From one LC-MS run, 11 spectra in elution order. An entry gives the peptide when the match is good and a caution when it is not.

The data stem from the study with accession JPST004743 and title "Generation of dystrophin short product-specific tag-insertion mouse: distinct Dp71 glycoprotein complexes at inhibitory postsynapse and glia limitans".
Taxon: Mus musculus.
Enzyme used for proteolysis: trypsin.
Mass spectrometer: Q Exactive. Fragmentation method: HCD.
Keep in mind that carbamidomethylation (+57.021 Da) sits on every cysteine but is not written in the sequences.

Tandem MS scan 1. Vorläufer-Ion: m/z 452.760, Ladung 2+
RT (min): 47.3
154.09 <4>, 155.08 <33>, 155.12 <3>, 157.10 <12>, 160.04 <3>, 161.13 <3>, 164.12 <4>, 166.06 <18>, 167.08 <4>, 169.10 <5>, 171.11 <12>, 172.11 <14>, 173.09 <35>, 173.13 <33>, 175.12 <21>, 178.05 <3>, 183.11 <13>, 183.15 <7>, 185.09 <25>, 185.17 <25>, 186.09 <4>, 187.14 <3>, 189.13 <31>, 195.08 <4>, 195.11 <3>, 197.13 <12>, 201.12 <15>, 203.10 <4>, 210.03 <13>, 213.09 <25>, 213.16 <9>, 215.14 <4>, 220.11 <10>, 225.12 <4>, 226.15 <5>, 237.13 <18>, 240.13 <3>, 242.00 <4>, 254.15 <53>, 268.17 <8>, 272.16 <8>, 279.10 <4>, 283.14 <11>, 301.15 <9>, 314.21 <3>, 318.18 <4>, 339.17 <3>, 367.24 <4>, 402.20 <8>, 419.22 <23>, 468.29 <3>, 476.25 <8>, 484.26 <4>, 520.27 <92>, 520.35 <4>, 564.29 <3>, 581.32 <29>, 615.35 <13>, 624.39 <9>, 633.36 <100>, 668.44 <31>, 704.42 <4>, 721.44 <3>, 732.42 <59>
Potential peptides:
1. ATVLTTE(me)R [0.45]
2. ATVLTTER(me) [0.40]
Measured neutral mass: 903.505 Da
Matched peaks (best match): 155.08 [b2-H2O], 173.09 [b2], 173.13 [int. TV-CO], 175.12 [y1], 183.11 [int. TV-H2O], 185.09 [int. TT-H2O], 185.17 [int. VL-CO], 187.14 [int. LT-CO], 197.13 [int. LT-H2O], 201.12 [int. TV], 203.10 [int. TT], 213.16 [int. VL], 215.14 [int. LT], 254.15 [b3-H2O], 272.16 [b3], 301.15 [y2-NH3], 314.21 [int. TVL], 318.18 [y2], 367.24 [b4-H2O], 402.20 [y3-NH3], 419.22 [y3], 520.27 [y4], 615.35 [y5-H2O], 633.36 [y5], 732.42 [y6]

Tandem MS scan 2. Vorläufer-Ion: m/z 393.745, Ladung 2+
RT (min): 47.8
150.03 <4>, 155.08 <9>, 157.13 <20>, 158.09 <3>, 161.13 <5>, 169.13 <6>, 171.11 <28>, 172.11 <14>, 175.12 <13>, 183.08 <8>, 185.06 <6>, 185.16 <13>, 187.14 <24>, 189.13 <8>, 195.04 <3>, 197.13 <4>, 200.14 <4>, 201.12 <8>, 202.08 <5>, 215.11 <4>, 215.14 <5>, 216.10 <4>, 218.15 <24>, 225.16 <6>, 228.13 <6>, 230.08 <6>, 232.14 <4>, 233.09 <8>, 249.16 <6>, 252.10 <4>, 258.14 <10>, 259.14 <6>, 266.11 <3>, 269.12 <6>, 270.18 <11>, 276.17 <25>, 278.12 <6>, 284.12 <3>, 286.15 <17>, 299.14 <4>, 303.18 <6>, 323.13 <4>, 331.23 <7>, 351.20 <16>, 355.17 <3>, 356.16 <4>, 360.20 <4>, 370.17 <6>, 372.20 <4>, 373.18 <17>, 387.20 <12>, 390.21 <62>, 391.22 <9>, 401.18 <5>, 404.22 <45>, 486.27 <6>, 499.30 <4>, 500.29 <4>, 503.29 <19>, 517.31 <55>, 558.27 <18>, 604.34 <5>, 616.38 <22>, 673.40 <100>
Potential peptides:
1. IGVITNR(me) [0.85]
2. another sequence or form [0.15]
Elemental formula: C34H63N11O10; Measured neutral mass: 785.475 Da; Residues whose order the peaks leave open: none
Matched peaks: 171.11 [b2], 172.11 [y1-NH3], 187.14 [int. IT-CO], 189.13 [y1], 197.13 [int. IT-H2O], 215.14 [int. IT], 216.10 [int. TN], 270.18 [b3], 286.15 [y2-NH3], 303.18 [y2], 387.20 [y3-NH3], 404.22 [y3], 499.30 [y4-H2O], 500.29 [y4-NH3], 517.31 [y4], 616.38 [y5], 673.40 [y6]

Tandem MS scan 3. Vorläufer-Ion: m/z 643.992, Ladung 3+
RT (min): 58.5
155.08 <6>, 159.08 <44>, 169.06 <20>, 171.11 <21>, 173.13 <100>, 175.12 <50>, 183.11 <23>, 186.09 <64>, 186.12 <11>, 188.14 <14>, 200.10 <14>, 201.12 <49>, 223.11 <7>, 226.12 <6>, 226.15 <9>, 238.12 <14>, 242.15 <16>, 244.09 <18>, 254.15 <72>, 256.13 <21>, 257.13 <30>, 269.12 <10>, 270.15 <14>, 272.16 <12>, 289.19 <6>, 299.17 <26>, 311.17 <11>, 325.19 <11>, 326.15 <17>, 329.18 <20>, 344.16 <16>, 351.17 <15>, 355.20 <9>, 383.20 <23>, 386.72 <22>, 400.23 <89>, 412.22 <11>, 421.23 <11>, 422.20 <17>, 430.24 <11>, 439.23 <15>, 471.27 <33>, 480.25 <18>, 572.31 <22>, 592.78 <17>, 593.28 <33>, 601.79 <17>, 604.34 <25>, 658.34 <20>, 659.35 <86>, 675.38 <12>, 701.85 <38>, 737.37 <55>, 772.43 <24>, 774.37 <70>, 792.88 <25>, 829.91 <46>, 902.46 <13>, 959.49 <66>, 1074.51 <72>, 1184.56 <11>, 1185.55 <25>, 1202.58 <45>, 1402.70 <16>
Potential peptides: no confident match
Measured neutral mass: 1928.954 Da

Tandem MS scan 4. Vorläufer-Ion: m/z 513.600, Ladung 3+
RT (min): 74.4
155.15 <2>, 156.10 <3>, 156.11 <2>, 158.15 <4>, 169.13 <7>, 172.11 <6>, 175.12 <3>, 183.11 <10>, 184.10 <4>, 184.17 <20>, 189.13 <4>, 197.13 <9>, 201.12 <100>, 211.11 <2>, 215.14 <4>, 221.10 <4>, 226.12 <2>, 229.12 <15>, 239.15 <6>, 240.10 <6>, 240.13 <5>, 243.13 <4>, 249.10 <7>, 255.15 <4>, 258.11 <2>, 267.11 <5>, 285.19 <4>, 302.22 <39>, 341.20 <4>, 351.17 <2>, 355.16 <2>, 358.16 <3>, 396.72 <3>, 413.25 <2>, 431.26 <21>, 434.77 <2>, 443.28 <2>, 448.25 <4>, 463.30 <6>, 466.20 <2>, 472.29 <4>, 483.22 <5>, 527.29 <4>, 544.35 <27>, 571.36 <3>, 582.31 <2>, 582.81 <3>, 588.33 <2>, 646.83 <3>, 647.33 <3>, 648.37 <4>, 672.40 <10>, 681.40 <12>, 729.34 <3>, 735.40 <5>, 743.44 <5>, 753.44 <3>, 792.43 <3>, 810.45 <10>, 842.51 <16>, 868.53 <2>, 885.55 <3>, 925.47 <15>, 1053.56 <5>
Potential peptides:
1. DLEQKDEHLELR(me) [0.90]
Elemental formula: C65H107N19O24; Measured neutral mass: 1537.778 Da; Residues whose order the peaks leave open: D1-L2
Matched peaks: 172.11 [y1-NH3], 189.13 [y1], 201.12 [a2], 211.11 [b2-H2O], 215.14 [int. LE-CO], 229.12 [b2], 240.10 [int. EQ-H2O], 243.13 [int. LE], 249.10 [int. EH-H2O], 258.11 [int. EQ], 267.11 [int. EH], 285.19 [y2-NH3], 302.22 [y2], 341.20 [y5 2+], 358.16 [b3], 396.72 [y6-H2O 2+], 413.25 [y3-H2O], 431.26 [y3], 527.29 [y8 2+], 544.35 [y4], 582.31 [y9-H2O 2+], 582.81 [y9-H2O 2+ iso1], 646.83 [y10-H2O 2+], 647.33 [y10-H2O 2+ iso1], 681.40 [y5], 729.34 [b6], 792.43 [y6-H2O], 810.45 [y6], 925.47 [y7], 1053.56 [y8]

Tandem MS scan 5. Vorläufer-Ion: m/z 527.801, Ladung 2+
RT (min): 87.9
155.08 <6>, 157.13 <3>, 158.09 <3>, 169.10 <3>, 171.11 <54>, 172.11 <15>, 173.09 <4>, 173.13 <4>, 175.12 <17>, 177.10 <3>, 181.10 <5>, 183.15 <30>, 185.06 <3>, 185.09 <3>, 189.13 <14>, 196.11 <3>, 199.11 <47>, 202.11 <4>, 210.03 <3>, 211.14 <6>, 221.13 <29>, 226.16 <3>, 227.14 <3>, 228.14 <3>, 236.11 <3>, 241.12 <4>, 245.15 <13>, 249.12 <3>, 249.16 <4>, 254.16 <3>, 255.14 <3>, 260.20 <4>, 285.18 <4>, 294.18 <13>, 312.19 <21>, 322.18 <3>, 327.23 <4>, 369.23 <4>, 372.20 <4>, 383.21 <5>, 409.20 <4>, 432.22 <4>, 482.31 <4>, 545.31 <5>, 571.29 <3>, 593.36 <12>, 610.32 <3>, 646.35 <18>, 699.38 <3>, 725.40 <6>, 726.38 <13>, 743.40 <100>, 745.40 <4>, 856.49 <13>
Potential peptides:
1. TPLPTLNE(me)R [0.75]
2. TPLPTLNER(me) [0.15]
Measured neutral mass: 1053.587 Da
Matched peaks (best match): 158.09 [y1-NH3], 171.11 [a2], 175.12 [y1], 181.10 [b2-H2O], 183.15 [int. PL-CO], 199.11 [b2], 211.14 [int. PL], 228.14 [int. LN], 294.18 [b3-H2O], 312.19 [b3], 372.20 [y6 2+], 432.22 [y3], 545.31 [y4], 646.35 [y5], 725.40 [y6-H2O], 726.38 [y6-NH3], 743.40 [y6], 856.49 [y7]

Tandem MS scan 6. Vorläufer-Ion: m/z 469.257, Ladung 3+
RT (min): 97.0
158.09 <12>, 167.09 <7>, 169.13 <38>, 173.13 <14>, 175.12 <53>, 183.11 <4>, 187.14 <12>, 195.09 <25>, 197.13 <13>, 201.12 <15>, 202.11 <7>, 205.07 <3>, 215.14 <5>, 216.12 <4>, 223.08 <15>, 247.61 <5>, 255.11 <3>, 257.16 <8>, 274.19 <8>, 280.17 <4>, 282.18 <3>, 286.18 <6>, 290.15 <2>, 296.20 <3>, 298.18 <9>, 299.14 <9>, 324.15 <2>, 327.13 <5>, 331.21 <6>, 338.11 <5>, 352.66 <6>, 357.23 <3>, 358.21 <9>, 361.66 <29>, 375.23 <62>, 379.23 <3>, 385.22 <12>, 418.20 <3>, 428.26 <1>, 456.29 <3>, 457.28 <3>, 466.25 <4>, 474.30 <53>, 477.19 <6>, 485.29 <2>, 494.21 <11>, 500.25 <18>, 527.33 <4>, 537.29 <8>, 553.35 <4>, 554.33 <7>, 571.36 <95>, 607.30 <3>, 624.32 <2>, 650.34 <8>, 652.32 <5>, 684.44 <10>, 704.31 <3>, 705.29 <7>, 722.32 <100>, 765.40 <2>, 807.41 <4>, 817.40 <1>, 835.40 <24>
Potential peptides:
1. (fo)-GHDRLDLPVTVR [0.90]
Elemental formula: C60H100N20O19; Measured neutral mass: 1404.749 Da; Residues whose order the peaks leave open: G1-H2
Matched peaks: 158.09 [y1-NH3], 169.13 [int. PV-CO], 173.13 [int. VT-CO], 175.12 [y1], 183.11 [int. VT-H2O], 195.09 [a2], 197.13 [int. PV], 201.12 [int. VT], 205.07 [b2-H2O], 223.08 [b2], 247.61 [b4 2+], 257.16 [y2-NH3], 274.19 [y2], 280.17 [int. PVT-H2O], 286.18 [y5 2+], 298.18 [int. PVT], 338.11 [b3], 352.66 [b6-H2O 2+], 357.23 [y3-H2O], 358.21 [y3-NH3], 361.66 [b6 2+], 375.23 [y3], 385.22 [int. DRL], 418.20 [b7 2+], 456.29 [y4-H2O], 457.28 [y4-NH3], 474.30 [y4], 477.19 [b4-NH3], 494.21 [b4], 500.25 [int. DRLD], 553.35 [y5-H2O], 554.33 [y5-NH3], 571.36 [y5], 607.30 [b5], 684.44 [y6], 704.31 [b6-H2O], 705.29 [b6-NH3], 722.32 [b6], 807.41 [a7], 817.40 [b7-H2O], 835.40 [b7]

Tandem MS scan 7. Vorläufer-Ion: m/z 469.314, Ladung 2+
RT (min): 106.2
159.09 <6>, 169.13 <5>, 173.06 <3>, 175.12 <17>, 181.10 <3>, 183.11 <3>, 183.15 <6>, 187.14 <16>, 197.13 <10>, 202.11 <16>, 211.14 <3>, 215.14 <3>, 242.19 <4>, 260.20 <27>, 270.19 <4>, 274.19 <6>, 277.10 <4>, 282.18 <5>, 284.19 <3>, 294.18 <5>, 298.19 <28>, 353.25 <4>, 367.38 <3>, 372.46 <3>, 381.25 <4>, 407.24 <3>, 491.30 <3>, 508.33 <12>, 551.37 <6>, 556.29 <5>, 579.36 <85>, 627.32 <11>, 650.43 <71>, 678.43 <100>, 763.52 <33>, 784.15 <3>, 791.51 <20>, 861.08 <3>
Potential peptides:
1. (fo)-LRPIAVIK [0.80]
2. another sequence or form [0.20]
Measured neutral mass: 936.613 Da
Matched peaks: 183.15 [int. PI-CO], 211.14 [int. PI], 242.19 [y2-H2O], 260.20 [y2], 270.19 [a2], 282.18 [int. PIA], 298.19 [b2], 491.30 [b4-NH3], 508.33 [b4], 551.37 [a5], 579.36 [b5], 650.43 [a6], 678.43 [b6], 763.52 [a7], 791.51 [b7]

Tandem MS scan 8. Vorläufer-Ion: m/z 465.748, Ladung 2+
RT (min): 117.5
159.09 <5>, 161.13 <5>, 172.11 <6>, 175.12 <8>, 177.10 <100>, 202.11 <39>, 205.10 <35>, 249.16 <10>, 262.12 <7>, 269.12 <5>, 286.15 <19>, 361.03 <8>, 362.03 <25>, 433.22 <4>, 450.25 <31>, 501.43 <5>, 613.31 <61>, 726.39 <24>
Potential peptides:
1. GFLYFNR(me) [0.80]
2. another sequence or form [0.20]
Measured neutral mass: 929.481 Da
Matched peaks: 172.11 [y1-NH3], 177.10 [a2], 205.10 [b2], 262.12 [int. FN], 286.15 [y2-NH3], 433.22 [y3-NH3], 450.25 [y3], 613.31 [y4], 726.39 [y5]

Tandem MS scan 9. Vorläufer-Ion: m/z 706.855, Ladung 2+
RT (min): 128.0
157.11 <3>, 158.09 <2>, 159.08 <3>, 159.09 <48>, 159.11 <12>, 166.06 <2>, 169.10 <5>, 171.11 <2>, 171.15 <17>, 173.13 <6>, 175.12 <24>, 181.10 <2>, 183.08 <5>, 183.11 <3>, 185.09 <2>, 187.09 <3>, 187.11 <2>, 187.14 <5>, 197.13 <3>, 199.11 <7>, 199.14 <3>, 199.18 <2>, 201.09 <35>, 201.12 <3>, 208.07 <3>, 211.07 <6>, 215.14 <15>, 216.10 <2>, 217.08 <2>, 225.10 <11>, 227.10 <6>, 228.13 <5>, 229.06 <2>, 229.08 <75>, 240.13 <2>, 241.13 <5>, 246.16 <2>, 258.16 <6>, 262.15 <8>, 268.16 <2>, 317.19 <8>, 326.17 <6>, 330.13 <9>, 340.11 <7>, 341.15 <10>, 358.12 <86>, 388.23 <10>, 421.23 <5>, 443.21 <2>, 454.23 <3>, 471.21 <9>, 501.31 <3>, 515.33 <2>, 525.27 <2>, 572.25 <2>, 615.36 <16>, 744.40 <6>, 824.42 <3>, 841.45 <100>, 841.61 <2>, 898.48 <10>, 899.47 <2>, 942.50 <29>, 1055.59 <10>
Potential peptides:
1. (fo)-EAELTPENIAAAR [0.85]
2. another sequence or form [0.15]
Elemental formula: C59H97N17O23; Measured neutral mass: 1411.695 Da; Residues whose order the peaks leave open: E1-A2
Matched peaks: 157.11 [y1-H2O], 158.09 [y1-NH3], 171.11 [int. TP-CO], 175.12 [y1], 181.10 [int. TP-H2O], 187.14 [int. LT-CO], 197.13 [int. LT-H2O], 199.11 [int. TP], 201.09 [a2], 211.07 [b2-H2O], 215.14 [int. LT], 227.10 [int. PE], 228.13 [int. NI], 229.08 [b2], 246.16 [y2], 317.19 [y3], 330.13 [a3], 340.11 [b3-H2O], 341.15 [int. PEN], 358.12 [b3], 388.23 [y4], 421.23 [y8 2+], 443.21 [a4], 454.23 [int. PENI], 471.21 [b4], 501.31 [y5], 525.27 [int. PENIA], 572.25 [b5], 615.36 [y6], 744.40 [y7], 824.42 [y8-NH3], 841.45 [y8], 942.50 [y9], 1055.59 [y10]

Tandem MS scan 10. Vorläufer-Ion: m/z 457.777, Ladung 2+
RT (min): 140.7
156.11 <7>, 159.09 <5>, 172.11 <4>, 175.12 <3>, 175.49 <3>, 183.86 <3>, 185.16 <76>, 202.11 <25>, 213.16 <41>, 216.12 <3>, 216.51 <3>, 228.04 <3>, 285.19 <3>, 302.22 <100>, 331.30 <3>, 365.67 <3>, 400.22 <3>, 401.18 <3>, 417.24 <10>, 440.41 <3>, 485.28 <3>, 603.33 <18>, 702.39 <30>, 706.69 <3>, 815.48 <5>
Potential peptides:
1. VLVWDLR(me) [0.85]
2. another sequence or form [0.15]
Elemental formula: C44H71N11O10; Measured neutral mass: 913.539 Da; Residues whose order the peaks leave open: L6-R7
Matched peaks: 159.09 [imm(W)], 172.11 [y1-NH3], 185.16 [a2], 213.16 [b2], 285.19 [y2-NH3], 302.22 [y2], 400.22 [y3-NH3], 401.18 [int. VWD], 417.24 [y3], 603.33 [y4], 702.39 [y5], 815.48 [y6]

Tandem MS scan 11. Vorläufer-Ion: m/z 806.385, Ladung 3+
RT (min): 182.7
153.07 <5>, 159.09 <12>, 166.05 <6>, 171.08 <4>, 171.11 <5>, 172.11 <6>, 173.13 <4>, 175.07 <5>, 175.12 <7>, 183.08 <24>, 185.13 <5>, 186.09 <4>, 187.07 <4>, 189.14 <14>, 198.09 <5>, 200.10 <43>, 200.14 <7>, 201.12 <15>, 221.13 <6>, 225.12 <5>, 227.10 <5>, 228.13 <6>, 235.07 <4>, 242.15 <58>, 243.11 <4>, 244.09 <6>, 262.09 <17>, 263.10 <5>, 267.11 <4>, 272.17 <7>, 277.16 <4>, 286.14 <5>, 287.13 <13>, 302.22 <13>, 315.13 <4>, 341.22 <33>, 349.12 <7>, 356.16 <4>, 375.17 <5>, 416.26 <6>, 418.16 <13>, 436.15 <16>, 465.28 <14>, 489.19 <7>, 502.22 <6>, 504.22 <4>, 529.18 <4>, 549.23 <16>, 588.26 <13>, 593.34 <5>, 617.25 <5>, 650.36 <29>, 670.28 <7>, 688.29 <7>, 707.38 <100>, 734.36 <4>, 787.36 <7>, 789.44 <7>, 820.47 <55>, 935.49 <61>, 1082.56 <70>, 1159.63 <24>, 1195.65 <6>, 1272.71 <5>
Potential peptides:
1. AQSSQDAVSSM(ox)NLFDLGGQYLR(me) [0.90]
Elemental formula: C102H161N29O37S; Measured neutral mass: 2416.133 Da; Residues whose order the peaks leave open: A1-Q2, S4-Q5, S9-N12
Matched peaks: 171.11 [int. AV], 172.11 [a2], 175.07 [int. SS], 183.08 [b2-NH3], 186.09 [int. GQ], 187.07 [int. DA], 189.14 [y1], 200.10 [b2], 200.14 [int. NL-CO], 228.13 [int. NL], 235.07 [int. SM(ox)], 243.11 [int. GGQ], 244.09 [int. QD], 262.09 [int. M(ox)N], 263.10 [int. FD], 277.16 [int. YL], 286.14 [int. DAV], 287.13 [b3], 302.22 [y2], 315.13 [int. QDA], 349.12 [int. SM(ox)N], 356.16 [b4-H2O], 375.17 [int. M(ox)NL], 418.16 [int. SSQD], 436.15 [int. SSM(ox)N], 465.28 [y3], 502.22 [b5], 593.34 [y4], 617.25 [b6], 650.36 [y5], 670.28 [b7-H2O], 688.29 [b7], 707.38 [y6], 787.36 [b8], 820.47 [y7], 935.49 [y8], 1082.56 [y9], 1195.65 [y10]